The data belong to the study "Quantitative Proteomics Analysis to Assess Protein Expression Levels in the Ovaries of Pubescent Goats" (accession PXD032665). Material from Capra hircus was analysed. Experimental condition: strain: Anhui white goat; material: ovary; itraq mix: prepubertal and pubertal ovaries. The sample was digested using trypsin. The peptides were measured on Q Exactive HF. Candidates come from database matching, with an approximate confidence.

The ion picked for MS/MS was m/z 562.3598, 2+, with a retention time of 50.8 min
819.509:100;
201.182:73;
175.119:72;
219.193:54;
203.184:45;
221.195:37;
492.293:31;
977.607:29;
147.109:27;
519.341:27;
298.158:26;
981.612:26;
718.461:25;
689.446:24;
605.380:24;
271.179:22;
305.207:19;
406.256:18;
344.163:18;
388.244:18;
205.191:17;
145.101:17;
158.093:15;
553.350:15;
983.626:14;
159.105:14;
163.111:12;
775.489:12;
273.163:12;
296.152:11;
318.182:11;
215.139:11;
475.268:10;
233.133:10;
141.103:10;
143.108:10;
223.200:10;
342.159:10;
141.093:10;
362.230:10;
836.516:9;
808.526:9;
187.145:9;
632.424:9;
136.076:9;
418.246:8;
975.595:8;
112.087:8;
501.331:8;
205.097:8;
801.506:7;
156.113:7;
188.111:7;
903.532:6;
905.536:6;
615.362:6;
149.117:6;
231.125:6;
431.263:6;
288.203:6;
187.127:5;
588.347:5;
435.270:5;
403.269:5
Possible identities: {"[iTRAQ8plex]-TLIGFLR": 0.50, "[iTRAQ8plex]-TLLGFLR": 0.50}
The sequence fits with Ile and with Leu.
Precursor neutral mass: 1122.705 Da
Matched peaks, assuming the first: 112.09 imm. R-17; 158.09 y1-17; 175.12 y1; 271.18 y2-17; 288.20 y2; 318.18 internal-IGF; 406.26 b1; 418.25 y3-17; 431.26 internal-LIGF; 435.27 y3; 475.27 y4-17; 492.29 y4; 501.33 b2-18; 519.34 b2; 553.35 precursor-18^2; 588.35 y5-17; 605.38 y5; 632.42 b3; 689.45 b4; 718.46 y6; 808.53 a5; 836.52 b5